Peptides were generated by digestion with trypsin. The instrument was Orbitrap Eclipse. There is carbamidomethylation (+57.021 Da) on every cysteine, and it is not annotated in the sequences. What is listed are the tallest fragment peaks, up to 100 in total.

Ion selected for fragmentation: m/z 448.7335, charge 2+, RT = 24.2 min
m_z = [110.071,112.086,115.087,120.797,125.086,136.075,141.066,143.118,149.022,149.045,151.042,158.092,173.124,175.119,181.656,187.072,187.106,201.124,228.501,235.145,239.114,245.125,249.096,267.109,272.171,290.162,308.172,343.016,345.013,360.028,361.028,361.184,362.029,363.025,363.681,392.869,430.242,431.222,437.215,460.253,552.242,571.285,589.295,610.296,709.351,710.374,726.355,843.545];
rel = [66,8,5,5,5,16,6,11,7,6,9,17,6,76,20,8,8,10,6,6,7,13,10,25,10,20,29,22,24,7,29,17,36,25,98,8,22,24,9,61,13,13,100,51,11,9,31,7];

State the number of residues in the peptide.
It has 8 residues.

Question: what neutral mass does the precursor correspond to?
895.452 Da; that is (m/z − 1.00728) times 2.

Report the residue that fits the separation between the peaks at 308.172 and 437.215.
The two peaks differ by 129.043; this matches glutamate (E), residue mass 129.043.

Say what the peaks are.
589.295: y5 | 363.681: y6²⁺ | 175.119: y1 | 110.071: Imm-H | 460.253: y4 | 726.355: y6 | 308.172: b3 | 267.109: internal-HE | 290.162: b3-H2O | 158.092: y1-NH3 | 361.184: y3 | 571.285: y5-H2O | 143.118: a2 | 249.096: internal-HE-H2O | 437.215: b4 | 187.072: internal-AD | 112.086: Imm-R-NH3 | 239.114: internal-HE-CO

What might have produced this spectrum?
GLHEVADR
How sure: 99%
Lower-ranked matches: -